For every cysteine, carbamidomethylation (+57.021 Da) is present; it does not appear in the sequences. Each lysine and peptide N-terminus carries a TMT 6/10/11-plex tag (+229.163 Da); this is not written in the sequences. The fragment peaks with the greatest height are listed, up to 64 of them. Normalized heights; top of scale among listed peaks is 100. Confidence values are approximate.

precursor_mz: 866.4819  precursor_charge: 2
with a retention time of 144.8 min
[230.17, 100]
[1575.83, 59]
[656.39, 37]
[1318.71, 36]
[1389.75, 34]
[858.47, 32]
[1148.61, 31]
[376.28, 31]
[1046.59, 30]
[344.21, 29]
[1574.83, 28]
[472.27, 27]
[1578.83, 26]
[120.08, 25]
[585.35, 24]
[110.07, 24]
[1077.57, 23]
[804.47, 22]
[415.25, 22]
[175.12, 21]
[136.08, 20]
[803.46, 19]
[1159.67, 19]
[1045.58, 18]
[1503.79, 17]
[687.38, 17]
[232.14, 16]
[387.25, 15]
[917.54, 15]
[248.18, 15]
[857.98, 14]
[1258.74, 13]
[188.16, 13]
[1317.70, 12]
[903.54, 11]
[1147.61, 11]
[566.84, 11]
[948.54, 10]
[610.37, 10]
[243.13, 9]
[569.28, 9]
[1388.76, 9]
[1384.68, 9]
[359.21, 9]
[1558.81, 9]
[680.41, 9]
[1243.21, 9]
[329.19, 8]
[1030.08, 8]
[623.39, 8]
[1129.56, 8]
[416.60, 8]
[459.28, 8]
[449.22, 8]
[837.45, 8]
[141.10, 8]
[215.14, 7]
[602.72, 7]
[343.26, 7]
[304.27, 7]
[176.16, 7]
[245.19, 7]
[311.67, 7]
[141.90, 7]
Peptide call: NAGLAFIELVNEGR (confidence 0.99)
Modifications: only the fixed ones | Molecular formula: C74[13C]4H127N20[15N]O23 | Monoisotopic mass: 1730.9518 Da | Share of listed intensity explained: 37% | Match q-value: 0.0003 | Protein: LPS responsive beige-like anchor protein (LRBA, A0ABI7YHW0) | Taxon: Felis catus
Annotation:
m/z 120.08: imm(F)
m/z 175.12: y1
m/z 230.17: cleaved tag
m/z 232.14: y2
m/z 344.21: b1
m/z 387.25: a2
m/z 415.25: b2
m/z 472.27: b3
m/z 585.35: b4
m/z 656.39: b5
m/z 687.38: y6
m/z 803.46: b6
m/z 857.98: precursor-NH3++
m/z 1045.58: b8
m/z 1147.61: y10
m/z 1317.70: y12
m/z 1388.76: y13

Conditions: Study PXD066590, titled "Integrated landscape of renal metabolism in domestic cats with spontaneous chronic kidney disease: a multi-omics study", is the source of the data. The sample under study is from Felis catus. Experimental condition: material: kidney medulla. Enzyme used for proteolysis: trypsin. Spectra were acquired on Orbitrap Fusion Lumos.